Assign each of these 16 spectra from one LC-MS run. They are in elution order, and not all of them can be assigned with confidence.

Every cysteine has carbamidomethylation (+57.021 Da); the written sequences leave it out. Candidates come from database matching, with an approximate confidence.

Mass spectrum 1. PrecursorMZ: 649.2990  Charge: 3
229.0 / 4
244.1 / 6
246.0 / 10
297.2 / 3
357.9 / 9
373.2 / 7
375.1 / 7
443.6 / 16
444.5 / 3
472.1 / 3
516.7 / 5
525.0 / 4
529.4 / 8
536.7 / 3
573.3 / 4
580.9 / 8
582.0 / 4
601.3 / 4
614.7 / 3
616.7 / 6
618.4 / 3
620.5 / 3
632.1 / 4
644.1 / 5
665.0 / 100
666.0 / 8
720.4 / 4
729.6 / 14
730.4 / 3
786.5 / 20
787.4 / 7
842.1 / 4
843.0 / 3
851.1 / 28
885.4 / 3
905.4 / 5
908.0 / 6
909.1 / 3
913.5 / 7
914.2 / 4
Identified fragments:
229.0  b2-17
246.0  b2
373.2  y3
375.1  b3
443.6  y13^3 or y8^2
516.7  y9^2
529.4  y4
580.9  y11^2
618.4  b5
665.0  y13^2
729.6  y14^2
786.5  y15^2 or b7
851.1  y16^2
885.4  y8
908.0  y17^2
914.2  b9
Peptide candidates: {"MNENEPAGAFPSGDRPTR": 0.99}
PTMs: none

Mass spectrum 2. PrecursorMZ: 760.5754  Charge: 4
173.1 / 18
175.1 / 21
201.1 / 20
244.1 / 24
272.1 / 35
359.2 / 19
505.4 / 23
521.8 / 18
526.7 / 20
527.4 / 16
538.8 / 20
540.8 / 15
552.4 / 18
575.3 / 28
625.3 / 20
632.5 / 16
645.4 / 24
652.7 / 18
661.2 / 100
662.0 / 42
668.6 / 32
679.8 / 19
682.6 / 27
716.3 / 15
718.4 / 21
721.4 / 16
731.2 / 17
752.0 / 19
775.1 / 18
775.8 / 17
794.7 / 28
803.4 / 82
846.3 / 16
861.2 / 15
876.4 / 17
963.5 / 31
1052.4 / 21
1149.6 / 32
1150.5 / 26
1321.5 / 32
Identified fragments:
175.1  y1
244.1  y4^2
359.2  y3
661.2  y11^2
682.6  b12^2
716.3  y6
775.1  b14^2
794.7  b15-17^2 or b15-18^2
803.4  b15^2
876.4  y7
963.5  y8
1052.4  b9-18
1321.5  y11
Peptide candidates: {"ACMHHDACSPPVGQGLPTCSCNDQLAR": 0.90}
PTMs: only the fixed ones

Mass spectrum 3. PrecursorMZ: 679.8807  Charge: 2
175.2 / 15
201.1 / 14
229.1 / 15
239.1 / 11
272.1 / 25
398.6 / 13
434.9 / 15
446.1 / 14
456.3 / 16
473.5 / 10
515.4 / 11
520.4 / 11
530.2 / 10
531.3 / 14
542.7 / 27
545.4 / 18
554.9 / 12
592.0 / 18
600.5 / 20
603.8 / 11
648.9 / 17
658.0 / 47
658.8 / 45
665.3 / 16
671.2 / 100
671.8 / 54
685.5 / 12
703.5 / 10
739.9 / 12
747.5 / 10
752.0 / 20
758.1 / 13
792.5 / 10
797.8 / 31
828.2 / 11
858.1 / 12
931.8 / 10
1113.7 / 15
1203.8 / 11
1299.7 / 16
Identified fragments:
175.2  y1
531.3  y5
671.2  precursor-18^2
671.8  precursor-17^2
747.5  y7
1113.7  b10
Peptide candidates: {"RAVVWSETIAAR": 0.90}
PTMs: none
Taxon: Methylorubrum extorquens

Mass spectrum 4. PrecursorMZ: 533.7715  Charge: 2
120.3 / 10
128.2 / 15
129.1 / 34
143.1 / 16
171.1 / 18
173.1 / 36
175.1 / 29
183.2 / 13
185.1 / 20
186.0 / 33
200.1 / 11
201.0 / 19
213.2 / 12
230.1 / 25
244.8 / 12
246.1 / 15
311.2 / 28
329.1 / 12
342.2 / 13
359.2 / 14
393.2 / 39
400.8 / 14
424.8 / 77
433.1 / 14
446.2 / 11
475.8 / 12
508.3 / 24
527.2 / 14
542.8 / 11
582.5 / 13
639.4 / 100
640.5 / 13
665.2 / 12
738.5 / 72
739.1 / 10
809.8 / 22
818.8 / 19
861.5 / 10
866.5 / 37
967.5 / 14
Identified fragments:
120.3  imm F
173.1  a2
175.1  y1
183.2  b2-18
201.0  b2
246.1  y2
311.2  b3-18
329.1  b3
393.2  y3
424.8  y7-18^2
508.3  y4
639.4  y5
640.5  y5+i
738.5  y6
866.5  y7
967.5  y8
Peptide candidates: {"VTQVMDFAR": 0.99}
PTMs: none
Taxon: Methylorubrum extorquens

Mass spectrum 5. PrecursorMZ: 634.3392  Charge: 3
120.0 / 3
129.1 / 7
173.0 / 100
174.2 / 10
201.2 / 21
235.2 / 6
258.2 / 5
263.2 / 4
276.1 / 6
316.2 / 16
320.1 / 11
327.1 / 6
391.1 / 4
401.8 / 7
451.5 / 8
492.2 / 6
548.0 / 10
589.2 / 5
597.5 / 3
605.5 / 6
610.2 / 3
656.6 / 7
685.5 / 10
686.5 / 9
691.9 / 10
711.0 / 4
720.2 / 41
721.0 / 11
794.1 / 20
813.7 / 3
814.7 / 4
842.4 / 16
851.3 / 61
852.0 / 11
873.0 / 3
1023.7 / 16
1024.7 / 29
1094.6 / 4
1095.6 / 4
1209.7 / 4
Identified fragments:
120.0  imm F
129.1  y1-18
173.0  a2
201.2  b2
258.2  y2-18
276.1  y2
316.2  b3
492.2  a5
548.0  y10^2
605.5  y11^2
685.5  y6
691.9  y13^2
711.0  y14-18^2
720.2  y14^2
842.4  y16-17^2 or y16-18^2
851.3  y16^2
1023.7  y9
1094.6  y10
1209.7  y11
Peptide candidates: {"TVDFGATDAPLKPAQLEK": 0.99}
PTMs: none

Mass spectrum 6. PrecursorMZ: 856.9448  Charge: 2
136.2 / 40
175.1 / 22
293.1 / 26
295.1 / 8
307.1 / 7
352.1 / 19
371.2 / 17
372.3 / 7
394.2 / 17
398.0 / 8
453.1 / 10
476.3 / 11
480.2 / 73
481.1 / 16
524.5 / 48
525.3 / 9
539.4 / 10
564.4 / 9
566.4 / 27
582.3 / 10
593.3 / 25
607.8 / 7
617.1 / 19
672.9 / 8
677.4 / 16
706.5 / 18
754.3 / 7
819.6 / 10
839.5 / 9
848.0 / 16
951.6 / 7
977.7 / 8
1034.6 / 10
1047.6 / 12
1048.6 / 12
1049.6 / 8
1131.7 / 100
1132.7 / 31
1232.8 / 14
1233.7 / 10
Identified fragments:
136.2  imm Y
175.1  y1
295.1  y2-17
352.1  b3
453.1  a4
480.2  y4
566.4  y11^2
582.3  b5
593.3  y5
607.8  y12-18^2
617.1  y12^2
706.5  y6
819.6  y7
848.0  precursor-18^2
977.7  y9
1034.6  y10
1131.7  y11
1132.7  y11+i
1232.8  y12
Peptide candidates: {"GMYETPGGTILLPAHR": 0.99}
PTMs: none
Taxon: Methylorubrum extorquens

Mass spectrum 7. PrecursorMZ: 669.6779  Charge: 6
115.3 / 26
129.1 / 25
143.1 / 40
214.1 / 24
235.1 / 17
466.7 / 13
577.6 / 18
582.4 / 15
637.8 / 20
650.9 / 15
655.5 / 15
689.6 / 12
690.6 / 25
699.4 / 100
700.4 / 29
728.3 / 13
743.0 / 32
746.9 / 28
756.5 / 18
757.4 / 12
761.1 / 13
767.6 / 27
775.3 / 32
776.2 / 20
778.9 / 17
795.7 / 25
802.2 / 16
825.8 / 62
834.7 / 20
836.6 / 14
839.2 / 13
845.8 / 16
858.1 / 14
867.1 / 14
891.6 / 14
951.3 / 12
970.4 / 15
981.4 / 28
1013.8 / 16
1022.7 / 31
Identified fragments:
129.1  y1-18
143.1  b2
214.1  b3
582.4  y10^2
650.9  y11^2
699.4  y12^2
743.0  y19^3
825.8  y14^2
834.7  b25^3
836.6  b10
970.4  y25^3
1013.8  y17^2
Peptide candidates: {"AAAAGPLKGVLGVTDRPNVSIDFNHDPHSSTFHLDQTK": 0.90}
PTMs: none

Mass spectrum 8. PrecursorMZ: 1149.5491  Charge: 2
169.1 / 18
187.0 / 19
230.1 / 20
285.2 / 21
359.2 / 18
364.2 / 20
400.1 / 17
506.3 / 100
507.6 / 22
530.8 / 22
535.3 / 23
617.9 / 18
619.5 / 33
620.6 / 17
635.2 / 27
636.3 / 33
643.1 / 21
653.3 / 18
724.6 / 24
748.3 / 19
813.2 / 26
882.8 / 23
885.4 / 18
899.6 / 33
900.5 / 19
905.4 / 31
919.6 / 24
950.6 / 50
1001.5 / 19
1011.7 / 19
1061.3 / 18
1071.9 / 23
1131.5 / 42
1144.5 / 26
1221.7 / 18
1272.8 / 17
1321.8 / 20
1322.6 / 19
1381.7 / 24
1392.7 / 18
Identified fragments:
285.2  b3
400.1  b4
506.3  y4
619.5  y5
620.6  y5+i
899.6  b9-18
950.6  y8
1381.7  y13
Peptide candidates: {"NGIDSTTVEGASDTPYALPAYR": 0.90}
PTMs: none

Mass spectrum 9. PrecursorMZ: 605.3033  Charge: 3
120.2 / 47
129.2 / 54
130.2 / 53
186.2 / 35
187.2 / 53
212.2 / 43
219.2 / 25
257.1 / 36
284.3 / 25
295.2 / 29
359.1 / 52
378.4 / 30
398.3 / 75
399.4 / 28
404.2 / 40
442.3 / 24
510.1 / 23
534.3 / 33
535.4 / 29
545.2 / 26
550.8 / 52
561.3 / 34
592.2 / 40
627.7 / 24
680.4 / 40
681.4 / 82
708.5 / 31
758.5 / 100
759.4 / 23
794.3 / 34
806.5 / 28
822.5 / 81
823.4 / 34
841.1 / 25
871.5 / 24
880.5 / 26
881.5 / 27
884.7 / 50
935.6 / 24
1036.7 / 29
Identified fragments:
120.2  imm F
257.1  b3
284.3  y3-17
398.3  y4
399.4  y4+i
404.2  b4
510.1  y9-18^2 or y9-17^2
561.3  y5
627.7  b12^2
708.5  y6
822.5  y7
823.4  y7+i
935.6  y8
1036.7  y9
Peptide candidates: {"AGQFFVGATLNM[+15.9949]YPGPK": 0.99}
PTMs: oxidation on M12

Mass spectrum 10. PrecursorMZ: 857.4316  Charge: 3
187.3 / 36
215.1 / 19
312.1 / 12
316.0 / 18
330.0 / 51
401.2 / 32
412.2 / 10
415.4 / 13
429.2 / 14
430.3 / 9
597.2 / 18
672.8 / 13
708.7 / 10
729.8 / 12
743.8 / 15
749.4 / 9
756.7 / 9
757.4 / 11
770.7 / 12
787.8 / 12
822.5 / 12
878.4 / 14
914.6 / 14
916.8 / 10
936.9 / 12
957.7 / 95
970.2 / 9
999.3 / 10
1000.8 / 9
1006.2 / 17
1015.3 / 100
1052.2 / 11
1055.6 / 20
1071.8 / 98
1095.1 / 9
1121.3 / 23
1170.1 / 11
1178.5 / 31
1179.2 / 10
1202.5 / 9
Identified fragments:
187.3  a2
215.1  b2
312.1  b3-18
330.0  b3
401.2  a4
429.2  b4
770.7  y13^2
957.7  y17^2
1006.2  y18-18^2
1015.3  y18^2
1071.8  y19^2
1121.3  y20^2
1178.5  y21^2
Peptide candidates: {"ITDVIDSDTAQLIAEEMGHTVRR": 0.90}
PTMs: none
Taxon: Methylorubrum extorquens

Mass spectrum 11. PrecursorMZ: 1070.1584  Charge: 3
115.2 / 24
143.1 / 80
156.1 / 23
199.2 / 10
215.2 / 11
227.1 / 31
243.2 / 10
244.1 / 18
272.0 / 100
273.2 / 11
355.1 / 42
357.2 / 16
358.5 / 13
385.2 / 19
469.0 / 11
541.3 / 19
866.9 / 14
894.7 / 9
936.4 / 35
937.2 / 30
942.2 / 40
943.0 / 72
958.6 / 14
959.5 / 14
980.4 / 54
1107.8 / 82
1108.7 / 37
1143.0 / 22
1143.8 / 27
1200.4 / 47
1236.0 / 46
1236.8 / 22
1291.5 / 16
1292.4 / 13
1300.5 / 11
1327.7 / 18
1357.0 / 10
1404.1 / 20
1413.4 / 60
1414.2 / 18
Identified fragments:
143.1  b2
156.1  y1
227.1  y2
244.1  a3
272.0  b3
355.1  y4
357.2  a4
385.2  b4
866.9  y24^3
936.4  y17^2
942.2  y26^3
958.6  y9
1143.0  y21^2
1200.4  y22^2
1236.0  y23^2
Peptide candidates: {"AAELPEQADAPDEIDESITRVPFEDDGAAH": 0.90}
PTMs: none
Taxon: Methylorubrum extorquens

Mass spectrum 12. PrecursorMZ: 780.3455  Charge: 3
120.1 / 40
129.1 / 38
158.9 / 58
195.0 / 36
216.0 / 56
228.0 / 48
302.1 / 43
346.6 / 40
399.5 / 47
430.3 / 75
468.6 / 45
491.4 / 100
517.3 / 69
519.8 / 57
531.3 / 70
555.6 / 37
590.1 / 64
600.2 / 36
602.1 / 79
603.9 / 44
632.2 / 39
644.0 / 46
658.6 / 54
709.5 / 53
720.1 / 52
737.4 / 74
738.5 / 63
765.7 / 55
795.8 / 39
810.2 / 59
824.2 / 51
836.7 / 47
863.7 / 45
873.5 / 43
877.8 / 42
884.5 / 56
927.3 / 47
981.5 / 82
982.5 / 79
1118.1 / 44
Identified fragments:
120.1  imm F
129.1  y1-18
430.3  y4
517.3  b4
737.4  y6
884.5  y7
981.5  y8
Peptide candidates: {"TNWDWEQVGQNPFFCPDAK": 0.90}
PTMs: only the fixed ones
Taxon: Methylorubrum extorquens

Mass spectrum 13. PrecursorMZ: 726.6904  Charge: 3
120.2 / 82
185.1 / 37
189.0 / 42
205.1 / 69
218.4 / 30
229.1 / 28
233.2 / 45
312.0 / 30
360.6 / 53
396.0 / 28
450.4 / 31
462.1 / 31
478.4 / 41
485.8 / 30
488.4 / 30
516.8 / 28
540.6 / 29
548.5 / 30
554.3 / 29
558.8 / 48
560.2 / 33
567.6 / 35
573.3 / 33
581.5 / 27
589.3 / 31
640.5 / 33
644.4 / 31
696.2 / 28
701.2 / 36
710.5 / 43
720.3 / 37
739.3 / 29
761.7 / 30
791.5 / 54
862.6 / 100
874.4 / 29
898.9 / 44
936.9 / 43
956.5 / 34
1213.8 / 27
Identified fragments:
205.1  a2
233.2  b2
488.4  b5
560.2  y5
720.3  y6
761.7  b8
791.5  y7
862.6  y8
874.4  b9
Peptide candidates: {"TMAAIDSALLDTIAACGDVNR": 0.90}
PTMs: only the fixed ones
Taxon: Methylorubrum extorquens

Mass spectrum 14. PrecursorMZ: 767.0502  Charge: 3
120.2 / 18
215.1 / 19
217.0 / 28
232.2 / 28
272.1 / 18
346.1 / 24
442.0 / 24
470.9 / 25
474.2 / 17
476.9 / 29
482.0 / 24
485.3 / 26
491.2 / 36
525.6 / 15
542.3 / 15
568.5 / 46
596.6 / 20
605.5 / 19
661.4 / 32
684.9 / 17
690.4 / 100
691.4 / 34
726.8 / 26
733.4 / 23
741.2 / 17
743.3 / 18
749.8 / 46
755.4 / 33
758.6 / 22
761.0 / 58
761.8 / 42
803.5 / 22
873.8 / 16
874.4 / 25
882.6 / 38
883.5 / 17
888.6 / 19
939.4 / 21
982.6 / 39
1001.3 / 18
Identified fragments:
215.1  y2-17
232.2  y2
442.0  b8^2
690.4  y6
691.4  y6+i
761.0  precursor-18^3
803.5  y7
874.4  y8
882.6  b8
883.5  b8+i
Peptide candidates: {"VTQEPVDLVVMDVALPDMDGR": 0.90}
PTMs: none
Taxon: Methylorubrum extorquens

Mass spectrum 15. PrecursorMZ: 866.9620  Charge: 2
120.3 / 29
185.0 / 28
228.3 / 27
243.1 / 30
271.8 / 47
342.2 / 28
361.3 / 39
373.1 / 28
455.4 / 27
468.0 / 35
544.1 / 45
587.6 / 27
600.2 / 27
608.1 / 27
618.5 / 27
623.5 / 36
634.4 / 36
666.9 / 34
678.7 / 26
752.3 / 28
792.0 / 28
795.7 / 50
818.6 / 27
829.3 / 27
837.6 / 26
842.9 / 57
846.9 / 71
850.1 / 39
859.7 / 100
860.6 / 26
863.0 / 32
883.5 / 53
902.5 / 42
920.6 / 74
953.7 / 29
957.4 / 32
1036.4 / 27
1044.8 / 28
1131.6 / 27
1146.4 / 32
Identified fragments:
271.8  b3
468.0  b5-18
1146.4  y10
Peptide candidates: {"TGLITTLIEMGADIER": 0.60}

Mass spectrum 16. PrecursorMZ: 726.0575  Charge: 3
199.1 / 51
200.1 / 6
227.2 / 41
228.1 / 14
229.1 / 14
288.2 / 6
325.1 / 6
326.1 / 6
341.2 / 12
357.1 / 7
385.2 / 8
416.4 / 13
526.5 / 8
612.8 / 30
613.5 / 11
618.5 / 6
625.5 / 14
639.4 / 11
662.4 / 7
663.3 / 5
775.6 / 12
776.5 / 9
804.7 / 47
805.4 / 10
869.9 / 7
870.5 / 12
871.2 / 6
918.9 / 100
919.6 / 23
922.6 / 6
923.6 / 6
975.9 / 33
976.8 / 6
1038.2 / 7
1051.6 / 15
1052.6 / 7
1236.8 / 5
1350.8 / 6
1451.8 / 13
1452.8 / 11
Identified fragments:
199.1  a2
227.2  b2
288.2  y2
341.2  b3
416.4  y3
526.5  y8^2
612.8  y16^3
618.5  y10^2
662.4  y5
775.6  y6
804.7  y14^2
869.9  y15^2
918.9  y16^2
922.6  y7
975.9  y17^2
1051.6  y8
1052.6  y8+i
1236.8  b12-18
1350.8  y11
1451.8  y12
1452.8  y12+i
Peptide candidates: {"ILNPMGVTDAIEFLMDKLR": 0.99}
PTMs: none
Taxon: Methylorubrum extorquens

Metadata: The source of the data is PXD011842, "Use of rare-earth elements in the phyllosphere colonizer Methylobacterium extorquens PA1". Sample from Methylorubrum extorquens PA1. Sample details: strain: PA1; material: bacterial cells. For digestion, trypsin was used. Recorded with HCD fragmentation (instrument: Orbitrap Fusion). Fragments were measured at unit resolution, so match them within 0.5 m/z.